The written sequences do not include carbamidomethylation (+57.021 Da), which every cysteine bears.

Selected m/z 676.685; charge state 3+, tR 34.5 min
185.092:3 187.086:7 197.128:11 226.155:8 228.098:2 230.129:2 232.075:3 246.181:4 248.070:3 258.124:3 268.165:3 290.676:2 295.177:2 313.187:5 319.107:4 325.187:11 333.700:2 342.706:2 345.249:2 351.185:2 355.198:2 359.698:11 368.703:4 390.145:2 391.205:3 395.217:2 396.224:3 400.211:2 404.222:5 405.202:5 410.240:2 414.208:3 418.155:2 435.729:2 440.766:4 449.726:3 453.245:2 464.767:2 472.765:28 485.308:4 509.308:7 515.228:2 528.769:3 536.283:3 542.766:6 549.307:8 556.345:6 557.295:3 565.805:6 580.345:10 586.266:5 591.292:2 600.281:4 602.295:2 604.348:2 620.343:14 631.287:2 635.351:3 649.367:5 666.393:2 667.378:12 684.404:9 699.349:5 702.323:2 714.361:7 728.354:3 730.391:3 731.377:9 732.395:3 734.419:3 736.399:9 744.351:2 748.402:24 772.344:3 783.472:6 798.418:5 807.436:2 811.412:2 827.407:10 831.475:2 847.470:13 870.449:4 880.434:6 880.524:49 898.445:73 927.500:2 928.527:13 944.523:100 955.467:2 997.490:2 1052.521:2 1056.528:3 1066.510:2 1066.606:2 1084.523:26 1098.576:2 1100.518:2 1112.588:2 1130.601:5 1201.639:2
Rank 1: SPKPVASCAWPVQAGM[Oxidation]VVK (confident)
Modified residues: oxidation on M16 | Cleavages seen: 15 of 18 | Species: Chaetomium thermophilum | Observed mass: 2027.033 Da | Stretches of unproven order: S1-P2, G15-M16, V18-K19
Annotation: b2 (185.092), internal-PV (197.128), internal-PK (226.155), internal-AW-CO (230.129), internal-CA (232.075), y2 (246.181), internal-SC (248.070), internal-AW (258.124), internal-PVA (268.165), b6^2 (290.676), b3-H2O (295.177), b3 (313.187), internal-ASC (319.107), b7-H2O^2 (325.187), y3 (345.249), internal-PVAS (355.198), internal-ASCA (390.145), internal-PVQA (396.224), b8-H2O^2 (405.202), b4 (410.240), b8^2 (414.208), internal-CAW (418.155), y9-CH4SO^2 (440.766), b9^2 (449.726), internal-PVQAG (453.245), y9^2 (472.765), y5-CH4SO (485.308), b5 (509.308), internal-PVASC (515.228), b10^2 (542.766), y5 (549.307), y6-CH4SO (556.345), y10-NH3^2 (557.295), y10^2 (565.805), b6 (580.345), internal-PVASCA (586.266), b11^2 (591.292), internal-PVQAGM[Oxidation] (600.281), y6 (620.343), b7-H2O (649.367), b7 (667.378), y7-CH4SO (684.404), y7-NH3 (731.377), y7 (748.402), y8-CH4SO (783.472), b8 (827.407), y8 (847.470), a9 (870.449), b9-H2O (880.434), y9-CH4SO (880.524), b9 (898.445), y9-NH3 (927.500), y9 (944.523), a10 (1056.528), b10-H2O (1066.510), y10-CH4SO (1066.606), b10 (1084.523), y10 (1130.601), y11 (1201.639)

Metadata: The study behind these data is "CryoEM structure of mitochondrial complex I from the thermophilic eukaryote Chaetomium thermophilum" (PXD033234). Derived from Thermochaetoides thermophila. Sample conditions: material: purified mitochondrial complex I. Proteolytic enzyme: trypsin. Note that the data were acquired on Orbitrap Fusion Lumos with HCD fragmentation.